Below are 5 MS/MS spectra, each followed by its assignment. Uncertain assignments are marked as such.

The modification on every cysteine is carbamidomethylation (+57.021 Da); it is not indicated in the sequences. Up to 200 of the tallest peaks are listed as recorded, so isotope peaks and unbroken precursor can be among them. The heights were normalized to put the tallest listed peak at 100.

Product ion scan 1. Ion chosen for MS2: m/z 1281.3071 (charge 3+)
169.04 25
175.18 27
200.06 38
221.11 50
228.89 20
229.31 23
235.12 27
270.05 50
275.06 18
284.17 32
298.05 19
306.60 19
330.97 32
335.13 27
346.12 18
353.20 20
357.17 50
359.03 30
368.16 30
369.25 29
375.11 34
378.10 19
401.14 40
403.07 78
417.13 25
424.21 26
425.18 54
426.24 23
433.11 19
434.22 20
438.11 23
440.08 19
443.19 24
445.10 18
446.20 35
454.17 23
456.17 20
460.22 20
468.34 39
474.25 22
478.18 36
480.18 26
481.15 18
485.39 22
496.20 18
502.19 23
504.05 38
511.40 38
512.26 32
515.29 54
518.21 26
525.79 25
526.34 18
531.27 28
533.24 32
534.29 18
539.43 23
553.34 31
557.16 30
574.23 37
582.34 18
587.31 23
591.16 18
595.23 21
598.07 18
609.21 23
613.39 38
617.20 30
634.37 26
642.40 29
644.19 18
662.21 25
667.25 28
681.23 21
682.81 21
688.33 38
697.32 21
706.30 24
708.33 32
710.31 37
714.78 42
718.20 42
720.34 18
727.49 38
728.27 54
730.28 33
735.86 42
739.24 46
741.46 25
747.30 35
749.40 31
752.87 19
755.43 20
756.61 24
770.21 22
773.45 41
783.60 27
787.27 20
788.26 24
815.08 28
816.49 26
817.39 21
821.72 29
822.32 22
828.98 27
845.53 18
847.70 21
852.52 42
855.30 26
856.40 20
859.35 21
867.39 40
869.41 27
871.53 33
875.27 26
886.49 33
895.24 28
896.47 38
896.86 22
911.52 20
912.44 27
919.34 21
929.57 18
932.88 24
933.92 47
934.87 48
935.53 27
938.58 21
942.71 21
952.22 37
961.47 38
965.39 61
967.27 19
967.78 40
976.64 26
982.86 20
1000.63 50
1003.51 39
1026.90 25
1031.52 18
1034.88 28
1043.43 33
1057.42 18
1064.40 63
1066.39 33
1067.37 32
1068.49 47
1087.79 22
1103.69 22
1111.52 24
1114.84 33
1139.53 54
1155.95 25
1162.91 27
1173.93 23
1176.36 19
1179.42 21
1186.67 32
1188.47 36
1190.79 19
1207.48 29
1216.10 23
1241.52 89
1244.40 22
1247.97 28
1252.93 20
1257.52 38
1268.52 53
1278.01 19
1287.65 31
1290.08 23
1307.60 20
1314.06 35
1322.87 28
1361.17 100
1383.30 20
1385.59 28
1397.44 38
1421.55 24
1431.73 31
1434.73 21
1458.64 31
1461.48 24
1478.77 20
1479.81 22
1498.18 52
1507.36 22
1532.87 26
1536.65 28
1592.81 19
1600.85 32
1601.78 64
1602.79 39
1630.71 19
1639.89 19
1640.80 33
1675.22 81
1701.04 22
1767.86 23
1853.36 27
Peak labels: none made
Possible sequences: not identified

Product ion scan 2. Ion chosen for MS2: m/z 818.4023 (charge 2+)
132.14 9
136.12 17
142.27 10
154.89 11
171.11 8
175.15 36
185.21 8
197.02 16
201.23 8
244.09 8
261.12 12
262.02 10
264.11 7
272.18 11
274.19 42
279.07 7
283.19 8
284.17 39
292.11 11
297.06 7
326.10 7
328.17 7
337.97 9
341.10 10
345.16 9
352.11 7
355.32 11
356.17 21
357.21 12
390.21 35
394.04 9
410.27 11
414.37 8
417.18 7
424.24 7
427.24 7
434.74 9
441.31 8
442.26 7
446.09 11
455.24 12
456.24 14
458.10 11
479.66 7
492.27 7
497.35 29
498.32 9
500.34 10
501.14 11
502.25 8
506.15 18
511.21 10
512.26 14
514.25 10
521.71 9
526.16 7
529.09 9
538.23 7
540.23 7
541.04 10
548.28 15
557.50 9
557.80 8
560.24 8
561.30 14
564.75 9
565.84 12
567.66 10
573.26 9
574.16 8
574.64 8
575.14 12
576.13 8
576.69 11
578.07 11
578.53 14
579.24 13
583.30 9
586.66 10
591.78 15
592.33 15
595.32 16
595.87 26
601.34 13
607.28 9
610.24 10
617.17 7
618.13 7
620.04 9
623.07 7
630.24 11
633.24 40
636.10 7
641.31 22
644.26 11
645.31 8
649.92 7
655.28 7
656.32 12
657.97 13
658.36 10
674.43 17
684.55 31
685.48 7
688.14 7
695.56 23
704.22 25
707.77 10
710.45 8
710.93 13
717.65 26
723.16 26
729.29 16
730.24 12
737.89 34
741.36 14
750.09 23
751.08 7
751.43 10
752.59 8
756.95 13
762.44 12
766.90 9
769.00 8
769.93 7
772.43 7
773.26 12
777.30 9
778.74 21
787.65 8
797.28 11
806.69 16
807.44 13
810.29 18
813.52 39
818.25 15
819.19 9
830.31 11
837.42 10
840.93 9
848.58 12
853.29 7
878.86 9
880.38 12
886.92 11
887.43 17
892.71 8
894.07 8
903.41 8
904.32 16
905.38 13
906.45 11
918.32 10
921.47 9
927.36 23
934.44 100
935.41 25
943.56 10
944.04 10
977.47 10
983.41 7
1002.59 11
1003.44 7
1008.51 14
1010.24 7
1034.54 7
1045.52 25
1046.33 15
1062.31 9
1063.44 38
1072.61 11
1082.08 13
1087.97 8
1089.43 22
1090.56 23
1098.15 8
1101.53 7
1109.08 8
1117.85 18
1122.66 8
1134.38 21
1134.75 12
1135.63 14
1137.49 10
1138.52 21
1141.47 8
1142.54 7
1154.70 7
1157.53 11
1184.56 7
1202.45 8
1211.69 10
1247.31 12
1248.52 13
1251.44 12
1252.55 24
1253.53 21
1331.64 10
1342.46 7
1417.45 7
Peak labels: none made
Possible sequences: unknown

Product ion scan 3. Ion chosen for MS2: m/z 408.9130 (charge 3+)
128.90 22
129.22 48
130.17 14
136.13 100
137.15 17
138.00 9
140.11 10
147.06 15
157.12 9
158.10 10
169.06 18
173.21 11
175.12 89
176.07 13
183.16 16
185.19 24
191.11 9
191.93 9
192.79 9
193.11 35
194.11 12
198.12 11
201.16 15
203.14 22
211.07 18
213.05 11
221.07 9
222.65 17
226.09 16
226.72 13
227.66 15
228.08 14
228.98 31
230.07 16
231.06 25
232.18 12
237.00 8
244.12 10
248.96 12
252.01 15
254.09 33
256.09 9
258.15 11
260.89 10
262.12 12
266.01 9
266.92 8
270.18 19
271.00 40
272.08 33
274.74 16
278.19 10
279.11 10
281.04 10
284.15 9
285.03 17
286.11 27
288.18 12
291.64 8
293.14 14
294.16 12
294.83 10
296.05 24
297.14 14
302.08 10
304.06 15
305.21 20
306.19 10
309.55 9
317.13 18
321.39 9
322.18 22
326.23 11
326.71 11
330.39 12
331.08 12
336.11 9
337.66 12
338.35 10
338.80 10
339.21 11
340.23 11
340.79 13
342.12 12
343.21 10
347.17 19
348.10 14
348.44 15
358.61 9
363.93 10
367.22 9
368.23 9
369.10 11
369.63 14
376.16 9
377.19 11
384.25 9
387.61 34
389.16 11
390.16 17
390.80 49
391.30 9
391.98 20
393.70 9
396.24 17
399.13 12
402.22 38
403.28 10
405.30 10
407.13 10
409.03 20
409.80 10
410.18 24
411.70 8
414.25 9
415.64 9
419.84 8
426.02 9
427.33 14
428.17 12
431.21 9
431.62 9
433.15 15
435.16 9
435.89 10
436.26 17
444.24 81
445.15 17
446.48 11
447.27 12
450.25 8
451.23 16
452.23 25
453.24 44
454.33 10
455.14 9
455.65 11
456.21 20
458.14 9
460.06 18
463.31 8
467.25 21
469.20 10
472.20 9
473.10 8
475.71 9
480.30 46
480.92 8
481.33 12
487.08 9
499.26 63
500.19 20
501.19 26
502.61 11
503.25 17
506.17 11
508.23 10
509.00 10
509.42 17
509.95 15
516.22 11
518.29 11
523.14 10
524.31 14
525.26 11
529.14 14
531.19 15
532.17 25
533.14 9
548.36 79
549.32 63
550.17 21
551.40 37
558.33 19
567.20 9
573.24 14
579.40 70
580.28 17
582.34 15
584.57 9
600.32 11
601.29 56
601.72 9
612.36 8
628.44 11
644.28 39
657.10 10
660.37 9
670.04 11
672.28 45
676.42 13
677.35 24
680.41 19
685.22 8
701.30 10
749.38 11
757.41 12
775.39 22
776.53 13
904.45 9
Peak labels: none made
Possible sequences: not identified

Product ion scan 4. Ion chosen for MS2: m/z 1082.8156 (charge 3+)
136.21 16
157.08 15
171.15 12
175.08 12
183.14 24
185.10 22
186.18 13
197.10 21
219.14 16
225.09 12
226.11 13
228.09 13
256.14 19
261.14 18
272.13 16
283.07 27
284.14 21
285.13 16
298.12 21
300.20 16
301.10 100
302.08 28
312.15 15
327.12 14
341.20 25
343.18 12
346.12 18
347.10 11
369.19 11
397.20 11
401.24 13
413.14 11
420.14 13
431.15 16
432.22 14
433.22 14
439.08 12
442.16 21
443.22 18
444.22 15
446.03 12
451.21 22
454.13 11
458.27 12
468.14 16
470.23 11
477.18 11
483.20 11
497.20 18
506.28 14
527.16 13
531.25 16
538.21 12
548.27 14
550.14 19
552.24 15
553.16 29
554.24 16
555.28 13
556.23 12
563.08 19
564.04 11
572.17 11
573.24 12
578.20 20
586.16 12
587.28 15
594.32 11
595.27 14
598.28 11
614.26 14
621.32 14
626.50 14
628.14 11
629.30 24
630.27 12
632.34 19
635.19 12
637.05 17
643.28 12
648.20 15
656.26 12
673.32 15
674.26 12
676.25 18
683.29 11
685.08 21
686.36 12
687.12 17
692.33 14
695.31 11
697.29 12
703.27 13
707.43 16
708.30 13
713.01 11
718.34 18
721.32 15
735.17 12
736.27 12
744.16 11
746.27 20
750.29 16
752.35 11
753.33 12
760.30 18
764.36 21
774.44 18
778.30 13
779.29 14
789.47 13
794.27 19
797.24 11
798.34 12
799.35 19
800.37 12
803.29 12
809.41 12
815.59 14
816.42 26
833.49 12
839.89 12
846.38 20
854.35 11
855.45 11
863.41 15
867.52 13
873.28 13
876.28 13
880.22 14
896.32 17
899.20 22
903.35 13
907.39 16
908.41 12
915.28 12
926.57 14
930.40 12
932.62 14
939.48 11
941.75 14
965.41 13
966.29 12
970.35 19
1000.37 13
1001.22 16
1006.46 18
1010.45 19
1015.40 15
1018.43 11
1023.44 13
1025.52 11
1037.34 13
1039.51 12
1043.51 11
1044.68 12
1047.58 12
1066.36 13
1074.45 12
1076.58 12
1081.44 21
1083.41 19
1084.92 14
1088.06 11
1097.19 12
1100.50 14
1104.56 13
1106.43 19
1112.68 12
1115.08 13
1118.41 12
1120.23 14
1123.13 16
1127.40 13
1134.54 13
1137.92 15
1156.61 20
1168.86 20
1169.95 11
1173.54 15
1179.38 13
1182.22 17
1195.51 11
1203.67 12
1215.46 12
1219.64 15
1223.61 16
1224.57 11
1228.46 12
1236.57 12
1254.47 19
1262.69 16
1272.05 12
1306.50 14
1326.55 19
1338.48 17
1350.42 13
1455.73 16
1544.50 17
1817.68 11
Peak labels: none made
Possible sequences: no reliable match

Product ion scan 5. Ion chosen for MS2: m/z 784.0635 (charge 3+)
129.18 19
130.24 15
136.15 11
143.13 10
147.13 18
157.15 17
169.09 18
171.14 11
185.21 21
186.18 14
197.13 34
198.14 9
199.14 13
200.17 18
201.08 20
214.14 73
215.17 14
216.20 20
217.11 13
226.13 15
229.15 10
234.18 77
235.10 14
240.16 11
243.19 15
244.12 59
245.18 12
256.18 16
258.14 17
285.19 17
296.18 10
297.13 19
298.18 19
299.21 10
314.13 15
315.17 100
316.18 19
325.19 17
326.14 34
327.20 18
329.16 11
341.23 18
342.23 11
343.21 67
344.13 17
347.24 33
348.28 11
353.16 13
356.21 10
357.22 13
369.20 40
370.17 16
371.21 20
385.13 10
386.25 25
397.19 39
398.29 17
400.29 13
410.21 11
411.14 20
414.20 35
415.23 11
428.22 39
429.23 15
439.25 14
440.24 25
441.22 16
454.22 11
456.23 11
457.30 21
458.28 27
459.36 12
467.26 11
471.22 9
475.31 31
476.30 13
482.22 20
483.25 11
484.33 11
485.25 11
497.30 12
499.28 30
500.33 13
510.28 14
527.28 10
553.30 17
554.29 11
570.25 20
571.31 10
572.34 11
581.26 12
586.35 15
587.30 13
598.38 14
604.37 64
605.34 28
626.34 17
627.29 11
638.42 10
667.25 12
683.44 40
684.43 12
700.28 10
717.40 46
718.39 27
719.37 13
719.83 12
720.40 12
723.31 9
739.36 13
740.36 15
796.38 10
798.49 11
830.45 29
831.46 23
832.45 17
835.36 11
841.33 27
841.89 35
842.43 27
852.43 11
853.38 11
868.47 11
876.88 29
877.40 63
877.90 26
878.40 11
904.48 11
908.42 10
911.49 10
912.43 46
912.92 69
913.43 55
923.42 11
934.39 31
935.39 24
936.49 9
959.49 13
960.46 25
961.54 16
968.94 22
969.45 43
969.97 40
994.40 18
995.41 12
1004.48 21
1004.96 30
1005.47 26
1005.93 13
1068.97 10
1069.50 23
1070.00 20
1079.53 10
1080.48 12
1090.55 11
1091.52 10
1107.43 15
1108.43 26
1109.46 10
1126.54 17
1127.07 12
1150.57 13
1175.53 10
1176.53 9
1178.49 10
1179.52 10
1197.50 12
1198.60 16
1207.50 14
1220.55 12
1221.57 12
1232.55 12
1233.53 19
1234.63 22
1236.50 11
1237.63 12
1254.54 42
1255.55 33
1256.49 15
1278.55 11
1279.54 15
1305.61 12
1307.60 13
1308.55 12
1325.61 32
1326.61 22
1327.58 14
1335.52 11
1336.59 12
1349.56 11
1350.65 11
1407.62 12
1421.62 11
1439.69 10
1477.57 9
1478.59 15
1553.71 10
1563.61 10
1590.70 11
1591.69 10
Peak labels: none made
Possible sequences: none found

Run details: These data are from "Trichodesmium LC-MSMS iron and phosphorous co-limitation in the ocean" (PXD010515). The origin of the sample is Trichodesmium erythraeum IMS101. Sample conditions: strain: IMS101. Proteolysis was carried out with trypsin. Acquired on Orbitrap Fusion. Expect fragment mass errors of up to 0.5 m/z.